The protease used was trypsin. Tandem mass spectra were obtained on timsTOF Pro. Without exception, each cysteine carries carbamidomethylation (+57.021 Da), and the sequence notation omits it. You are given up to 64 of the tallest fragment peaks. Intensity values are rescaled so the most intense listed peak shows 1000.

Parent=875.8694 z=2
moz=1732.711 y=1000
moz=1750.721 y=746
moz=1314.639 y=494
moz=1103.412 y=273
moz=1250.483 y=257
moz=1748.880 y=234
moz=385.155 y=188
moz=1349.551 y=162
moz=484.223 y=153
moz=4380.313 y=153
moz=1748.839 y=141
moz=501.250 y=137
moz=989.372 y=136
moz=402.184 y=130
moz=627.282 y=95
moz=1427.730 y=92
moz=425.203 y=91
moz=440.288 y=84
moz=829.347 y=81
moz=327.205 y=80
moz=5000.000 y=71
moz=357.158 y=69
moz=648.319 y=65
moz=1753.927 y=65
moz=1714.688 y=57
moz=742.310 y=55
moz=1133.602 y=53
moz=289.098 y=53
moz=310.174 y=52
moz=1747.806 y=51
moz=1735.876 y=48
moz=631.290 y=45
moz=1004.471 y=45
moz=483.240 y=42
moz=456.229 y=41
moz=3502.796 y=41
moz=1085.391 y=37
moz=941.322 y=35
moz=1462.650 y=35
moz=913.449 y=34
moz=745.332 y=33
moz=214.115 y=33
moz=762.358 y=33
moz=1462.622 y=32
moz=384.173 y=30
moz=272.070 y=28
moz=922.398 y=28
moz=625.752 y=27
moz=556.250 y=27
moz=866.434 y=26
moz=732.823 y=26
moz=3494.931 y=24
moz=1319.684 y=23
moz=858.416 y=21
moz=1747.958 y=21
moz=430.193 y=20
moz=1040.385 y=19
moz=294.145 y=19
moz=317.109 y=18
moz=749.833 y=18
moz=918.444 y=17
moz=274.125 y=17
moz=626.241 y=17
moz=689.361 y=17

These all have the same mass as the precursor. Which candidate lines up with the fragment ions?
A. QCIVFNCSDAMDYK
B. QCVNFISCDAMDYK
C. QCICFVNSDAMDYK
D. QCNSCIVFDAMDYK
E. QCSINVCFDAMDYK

A
Match counts for b and y ions: 18 for A, 9 for B, 11 for C, 8 for D and 7 for E.

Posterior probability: 0.99
Labelled peaks:
| m/z | ion |
|---|---|
| 310.174 | y2 |
| 425.203 | y3 |
| 556.250 | y4 |
| 627.282 | y5 |
| 742.310 | y6 |
| 829.347 | y7 |
| 989.372 | y8 |
| 1103.412 | y9 |
| 1250.483 | y10 |
| 625.752 | y10²⁺ |
| 1349.551 | y11 |
| 1462.622 | y12 |
| 289.098 | b2 |
| 402.184 | b3 |
| 501.250 | b4 |
| 648.319 | b5 |
| 762.358 | b6 |
| 922.398 | b7 |
| 1085.391 | y9-H2O |
| 272.070 | b2-NH3 |
| 384.173 | b3-H2O |
| 385.155 | b3-NH3 |
| 483.240 | b4-H2O |
| 484.223 | b4-NH3 |
| 631.290 | b5-NH3 |
| 745.332 | b6-NH3 |
| 1750.721 | p |